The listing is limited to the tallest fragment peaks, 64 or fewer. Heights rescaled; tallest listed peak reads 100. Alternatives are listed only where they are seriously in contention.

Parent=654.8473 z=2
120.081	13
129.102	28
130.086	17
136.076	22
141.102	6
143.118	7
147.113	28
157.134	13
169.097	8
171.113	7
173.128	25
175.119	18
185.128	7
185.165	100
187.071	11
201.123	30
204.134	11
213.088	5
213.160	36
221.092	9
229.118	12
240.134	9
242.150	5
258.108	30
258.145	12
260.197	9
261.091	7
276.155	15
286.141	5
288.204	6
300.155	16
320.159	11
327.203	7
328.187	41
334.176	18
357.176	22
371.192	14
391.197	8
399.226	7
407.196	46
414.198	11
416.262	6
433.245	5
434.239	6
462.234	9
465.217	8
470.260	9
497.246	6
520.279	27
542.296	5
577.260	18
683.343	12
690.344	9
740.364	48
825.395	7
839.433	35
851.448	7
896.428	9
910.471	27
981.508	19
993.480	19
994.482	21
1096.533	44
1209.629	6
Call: VLDAAVGYIMEK, very strong, 99%
Formula: C59H97N13O18S
Precursor error: +0.4 ppm
Intensity explained: 74%
Bond coverage: 11 of 11
Source protein: Translation initiation factor eIF2B subunit alpha (EIF2B1, Q14232)
Position in protein: 178-189
Protein's organism: Homo sapiens
Residues the ladder does not order: none
Fragment annotation:
185.165	a2
740.364	y6
407.196	y3
1096.533	y10
328.187	b3
213.160	b2
839.433	y7
201.123	int LD-CO
258.108	int DAA
129.102	y1-H2O
147.113	y1
910.471	y8
520.279	y4
136.076	Imm-Y
357.176	int DAAV
981.508	y9
334.176	int GYI
130.086	y1-NH3
300.155	int LDA
276.155	y2
371.192	int LDAA
258.145	y2-H2O
683.343	y5
229.118	int LD
187.071	int DA
320.159	int VGY
470.260	b5
221.092	int GY
465.217	int GYIM
391.197	int AVGY
261.091	int ME
143.118	int AV-CO
171.113	int AV
399.226	b4
1209.629	y11
433.245	int VGYI
242.150	int AAV

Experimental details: Sampled organism(s): Homo sapiens. Experimental condition: clinical group: histologically normal; time: adult; material: CD4+ T cells; extract: basic reversed-phase peptide fractionation; method: basic reversed-phase fractionation, LTQ Orbitrap Elite; fraction: 15. Peptides were fragmented with HCD.